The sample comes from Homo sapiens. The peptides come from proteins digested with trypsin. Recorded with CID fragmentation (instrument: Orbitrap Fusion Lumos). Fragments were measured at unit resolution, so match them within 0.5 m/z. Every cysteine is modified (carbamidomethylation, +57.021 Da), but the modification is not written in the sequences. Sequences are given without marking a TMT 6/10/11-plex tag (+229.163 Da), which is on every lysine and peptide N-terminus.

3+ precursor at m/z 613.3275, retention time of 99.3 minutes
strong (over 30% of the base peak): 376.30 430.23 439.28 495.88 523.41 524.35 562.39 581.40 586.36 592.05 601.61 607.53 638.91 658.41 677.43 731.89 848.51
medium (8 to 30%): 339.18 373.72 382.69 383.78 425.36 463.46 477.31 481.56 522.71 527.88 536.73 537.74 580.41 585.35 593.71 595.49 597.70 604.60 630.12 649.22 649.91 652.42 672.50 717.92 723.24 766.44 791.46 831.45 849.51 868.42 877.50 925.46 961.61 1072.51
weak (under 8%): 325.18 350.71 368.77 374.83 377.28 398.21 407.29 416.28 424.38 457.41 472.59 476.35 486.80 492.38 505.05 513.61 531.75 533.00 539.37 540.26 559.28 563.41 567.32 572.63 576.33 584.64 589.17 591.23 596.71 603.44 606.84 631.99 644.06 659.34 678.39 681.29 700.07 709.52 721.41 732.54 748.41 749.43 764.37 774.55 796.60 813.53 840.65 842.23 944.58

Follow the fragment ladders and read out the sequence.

Neutral precursor mass: 1836.961 Da, from m/z 613.3275 at charge 3+.

Starting from water plus a proton (19.018), the y series reads from the C-terminus:
y1 376.30: +357.28 = K(+229.16)
y2 562.39: +186.09 = W
y3 677.43: +115.04 = D
y4 791.46: +114.03 = N
y5 848.51: +57.05 = G
y6 961.61: +113.10 = L/I
Difference between MH+ and the last y ion: 876.36 = a gap (residues unknown)

b series | from N-terminus | start H+ (1.007):
b? 764.37: +763.36 = a gap (residues unknown)
b? 877.50: +113.13 = L/I

So far the sequence reads [763.36 Da]LLGNDWK, with masses in place of the unread parts. Leu and Ile weigh the same, so both are written L.

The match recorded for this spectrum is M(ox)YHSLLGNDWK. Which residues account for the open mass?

(tmt)-M(ox)YHS weighs 763.353, for the gap of 763.36.
The peptide's calculated mass is 1836.960 Da.

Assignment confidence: 99%
Annotated peaks: 339.18 b3^2+ or y3^2+, 376.30 y1, 382.69 b4^2+, 430.23 b5-18^2+, 439.28 b5^2+, 481.56 y6^2+, 495.88 b6^2+, 562.39 y2, 563.41 y2 isotope, 581.40 y8^2+ or b8^2+, 607.53 p-18^3+, 638.91 b9^2+, 649.91 y9^2+, 677.43 y3, 678.39 y3 isotope, 731.89 b10^2+ or y10^2+, 764.37 b4, 791.46 y4, 831.45 y5-17, 848.51 y5, 849.51 y5 isotope, 877.50 b5, 961.61 y6